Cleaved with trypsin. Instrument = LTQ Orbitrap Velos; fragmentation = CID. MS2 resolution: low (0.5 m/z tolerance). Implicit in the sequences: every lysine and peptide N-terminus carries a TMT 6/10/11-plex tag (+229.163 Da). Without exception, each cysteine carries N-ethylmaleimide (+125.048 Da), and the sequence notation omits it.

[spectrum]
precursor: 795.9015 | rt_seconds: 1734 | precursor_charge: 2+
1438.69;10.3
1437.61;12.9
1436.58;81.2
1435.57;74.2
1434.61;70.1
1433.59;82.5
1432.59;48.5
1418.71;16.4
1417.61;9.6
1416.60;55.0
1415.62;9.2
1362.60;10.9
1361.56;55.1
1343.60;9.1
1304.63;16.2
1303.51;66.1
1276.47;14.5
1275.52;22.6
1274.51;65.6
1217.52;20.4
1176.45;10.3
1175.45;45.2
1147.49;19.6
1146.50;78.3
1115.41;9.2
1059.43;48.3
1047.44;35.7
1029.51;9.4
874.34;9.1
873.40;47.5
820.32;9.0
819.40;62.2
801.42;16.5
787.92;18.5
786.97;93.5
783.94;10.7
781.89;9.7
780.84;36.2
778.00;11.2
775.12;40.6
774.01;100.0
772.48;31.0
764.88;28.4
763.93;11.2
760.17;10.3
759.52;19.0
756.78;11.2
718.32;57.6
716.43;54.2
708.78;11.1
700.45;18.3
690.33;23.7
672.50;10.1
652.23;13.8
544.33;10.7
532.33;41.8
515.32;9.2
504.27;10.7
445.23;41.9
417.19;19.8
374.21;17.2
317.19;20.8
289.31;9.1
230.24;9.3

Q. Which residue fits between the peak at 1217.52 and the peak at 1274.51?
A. A residue mass of 57.02, that of glycine (G), matches the observed gap of 56.99.

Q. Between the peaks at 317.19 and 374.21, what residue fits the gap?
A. The gap comes to 57.02. The residue that fits is glycine (G), residue mass 57.02.

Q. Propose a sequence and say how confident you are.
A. SGASWTCQQLR, probability 99%

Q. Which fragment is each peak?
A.
ion	m/z
y4+	544.33
y5+	772.48
y6+	873.40
y7+	1059.43
y8+	1146.50
y9+	1217.52
y10+	1274.51
b1+	317.19
b2+	374.21
b3+	445.23
b4+	532.33
b5+	718.32
b6+	819.40
b7+	1047.44
b8+	1175.45
b9+	1303.51
b10+	1416.60
b6-H2O+	801.42
b7-H2O+	1029.51
a1+	289.31
a3+	417.19
a4+	504.27
a5+	690.33
parent-H2O++	786.97
b6+ isotope	820.32
y6+ isotope	874.34
y8+ isotope	1147.49
b8+ isotope	1176.45
y10+ isotope	1275.52
b9+ isotope	1304.63
b10+ isotope	1417.61